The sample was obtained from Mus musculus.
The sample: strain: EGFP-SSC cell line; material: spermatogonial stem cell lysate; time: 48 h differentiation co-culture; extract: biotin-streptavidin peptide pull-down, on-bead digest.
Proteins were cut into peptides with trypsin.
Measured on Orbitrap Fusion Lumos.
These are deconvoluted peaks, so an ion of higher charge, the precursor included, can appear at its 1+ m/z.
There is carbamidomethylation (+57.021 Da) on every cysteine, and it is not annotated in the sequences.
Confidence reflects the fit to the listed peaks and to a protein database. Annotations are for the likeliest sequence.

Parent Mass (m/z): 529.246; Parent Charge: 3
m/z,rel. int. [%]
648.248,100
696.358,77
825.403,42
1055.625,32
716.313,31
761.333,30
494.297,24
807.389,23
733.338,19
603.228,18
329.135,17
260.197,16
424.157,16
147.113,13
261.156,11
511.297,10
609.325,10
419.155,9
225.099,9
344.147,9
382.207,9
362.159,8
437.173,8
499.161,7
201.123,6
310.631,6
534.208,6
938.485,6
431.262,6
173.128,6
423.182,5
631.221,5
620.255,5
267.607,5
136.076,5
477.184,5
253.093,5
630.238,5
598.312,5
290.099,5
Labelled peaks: 147.11 is y1 +K; 260.20 is y2 +L; 494.30 is y4 +SF; 609.33 is y5 +D; 696.36 is y6 +S; 825.40 is y7 +E; 938.49 is y8 +L; 225.10 is b2 +SH; 362.16 is b3 +H; 477.18 is b4 +D; 534.21 is b5 +G; 267.61 is b5^2+; 648.25 is b6 +N; 761.33 is b7 +L; 807.39 is y7-H2O; 344.15 is b3-H2O; 630.24 is b6-H2O; 631.22 is b6-NH3; 620.26 is a6; 733.34 is a7; 253.09 is int HD; 290.10 is int SDS; 424.16 is int HDGN
Interpretation: SHHDGNLESDSFLK (prob. 0.99)
Modifications: none | Backbone bonds with an ion: 11 of 13 | Protein match: Protein SON (Son, Q9QX47) | Protein positions: 142-155 | Species: Mus musculus